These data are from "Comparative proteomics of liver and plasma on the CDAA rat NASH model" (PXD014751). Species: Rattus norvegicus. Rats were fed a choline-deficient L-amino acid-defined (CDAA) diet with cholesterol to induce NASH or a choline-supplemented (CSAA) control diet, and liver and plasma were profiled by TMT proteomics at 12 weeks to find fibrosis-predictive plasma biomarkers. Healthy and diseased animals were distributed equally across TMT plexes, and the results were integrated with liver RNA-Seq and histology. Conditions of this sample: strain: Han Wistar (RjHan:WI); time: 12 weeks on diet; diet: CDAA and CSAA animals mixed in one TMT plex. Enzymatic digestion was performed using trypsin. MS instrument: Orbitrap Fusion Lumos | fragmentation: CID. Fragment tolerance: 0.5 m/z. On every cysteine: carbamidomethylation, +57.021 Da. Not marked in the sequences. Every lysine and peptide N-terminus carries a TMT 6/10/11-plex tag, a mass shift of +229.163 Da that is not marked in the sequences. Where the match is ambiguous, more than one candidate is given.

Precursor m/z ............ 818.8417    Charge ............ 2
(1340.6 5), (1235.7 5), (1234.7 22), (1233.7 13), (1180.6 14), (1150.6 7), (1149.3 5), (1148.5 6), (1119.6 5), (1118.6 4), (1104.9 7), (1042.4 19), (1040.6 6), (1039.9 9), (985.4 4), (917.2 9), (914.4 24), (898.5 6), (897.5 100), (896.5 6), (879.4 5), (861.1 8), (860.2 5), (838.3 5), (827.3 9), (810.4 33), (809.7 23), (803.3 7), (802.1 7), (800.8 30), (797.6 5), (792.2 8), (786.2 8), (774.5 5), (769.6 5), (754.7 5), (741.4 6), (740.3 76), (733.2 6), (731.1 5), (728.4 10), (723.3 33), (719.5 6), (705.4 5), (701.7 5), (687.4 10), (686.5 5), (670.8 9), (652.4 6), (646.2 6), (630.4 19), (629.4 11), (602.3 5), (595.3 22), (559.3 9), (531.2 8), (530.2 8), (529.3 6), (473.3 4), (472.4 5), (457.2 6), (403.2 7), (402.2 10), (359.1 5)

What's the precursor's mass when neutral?
Neutral mass = 2 × (m/z − 1.00728) = 1635.669 Da.

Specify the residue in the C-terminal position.
Tyrosine (Y).

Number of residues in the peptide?
It has 12 residues.

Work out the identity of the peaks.
- 457.2: y3+ +CDY
- 740.3: y5+ +PW
- 827.3: y6+ +S
- 914.4: y7+ +S
- 985.4: y8+ +A
- 1042.4: y9+ +G
- 595.3: b3+ +DSY
- 652.4: b4+ +G
- 723.3: b5+ +A
- 897.5: b7+ +SS
- 1180.6: b9+ +PW
- 1340.6: b10+ +C
- 705.4: b5-H2O+
- 879.4: b7-H2O+
- 809.7: precursor-H2O++
- 741.4: y5+ M+1
- 898.5: b7+ M+1

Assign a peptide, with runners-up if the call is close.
{"DSYGASSPWCDY": "secure, 99%"}